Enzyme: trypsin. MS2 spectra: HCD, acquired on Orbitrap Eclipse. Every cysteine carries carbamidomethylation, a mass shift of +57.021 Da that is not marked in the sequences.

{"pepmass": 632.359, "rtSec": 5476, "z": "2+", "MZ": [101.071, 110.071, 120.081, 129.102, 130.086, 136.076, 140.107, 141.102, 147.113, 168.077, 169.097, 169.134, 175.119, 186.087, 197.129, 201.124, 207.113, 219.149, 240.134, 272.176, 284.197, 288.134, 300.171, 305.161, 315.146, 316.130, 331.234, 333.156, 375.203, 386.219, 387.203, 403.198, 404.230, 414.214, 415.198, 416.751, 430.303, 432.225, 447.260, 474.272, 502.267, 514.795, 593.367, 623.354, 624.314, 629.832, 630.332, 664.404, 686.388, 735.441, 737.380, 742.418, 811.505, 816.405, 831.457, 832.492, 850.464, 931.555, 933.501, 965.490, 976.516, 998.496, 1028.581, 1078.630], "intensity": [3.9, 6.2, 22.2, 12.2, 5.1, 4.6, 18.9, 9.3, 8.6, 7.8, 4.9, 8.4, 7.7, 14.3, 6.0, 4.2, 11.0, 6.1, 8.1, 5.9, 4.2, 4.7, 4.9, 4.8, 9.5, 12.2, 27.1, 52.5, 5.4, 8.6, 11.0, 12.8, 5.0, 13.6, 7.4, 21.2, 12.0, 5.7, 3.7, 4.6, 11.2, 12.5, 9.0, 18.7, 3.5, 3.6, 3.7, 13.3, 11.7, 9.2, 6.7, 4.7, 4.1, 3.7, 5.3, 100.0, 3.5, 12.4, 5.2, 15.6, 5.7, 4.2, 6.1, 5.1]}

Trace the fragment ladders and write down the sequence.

Precursor (2+) at m/z 632.359: neutral mass 1262.703 Da.

y series, C-terminal end first, starting from the mass of water plus a proton (19.018):
y1 147.113: +128.095 = K
y ion 331.234: +184.121 = maybe A + L/I; order not shown
y ion 430.303: +99.069 = V
y ion 593.367: +163.064 = Y
y ion 664.404: +71.037 = A
y ion 735.441: +71.037 = A
y ion 832.492: +97.051 = P
y ion 931.555: +99.063 = V
y ion 1078.630: +147.075 = F
Step from the last y ion to MH+: 185.08 = maybe A + N, or G + Q; order not shown

For the b series, read from the N-terminus and start from a proton (1.007):
b2 186.087: +185.080 = maybe A + N, or G + Q; order not shown
b3 333.156: +147.069 = F
b4 432.225: +99.069 = V

Sequence with mass gaps: (185.080 Da)FVPAAYV(184.121 Da)K.

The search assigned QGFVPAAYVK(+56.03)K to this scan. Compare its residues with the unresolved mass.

QG weighs 185.080, for the gap of 185.080.
K(+56.03) weighs 184.121, for the gap of 184.121.
Total: 1262.702 Da calculated, 1262.703 Da from the precursor.

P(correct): 90%
What each peak is: a(1) 101.071, imm F 120.081, y(1)-H2O 129.102, y(1)-NH3 130.086, imm Y 136.076, int. PA-CO 141.102, y(1) 147.113, b(2)-H2O 168.077, int. PA 169.097, int. VP-CO 169.134, b(2) 186.087, int. VP 197.129, int. PAA 240.134, int. VK(+56.03) 284.197, a(3) 305.161, b(3)-H2O 315.146, b(3)-NH3 316.130, y(2) 331.234, b(3) 333.156, int. PAAY 403.198, a(4) 404.230, b(4)-H2O 414.214, b(4)-NH3 415.198, y(7) 2+ 416.751, y(3) 430.303, b(4) 432.225, int. YVK(+56.03) 447.260, int. PAAYV 502.267, y(4) 593.367, precursor-H2O 2+ 623.354, y(5) 664.404, int. PAAYVK(+56.03) 686.388, y(6) 735.441, b(8)-H2O 816.405, y(7) 832.492, y(8) 931.555, y(9) 1078.630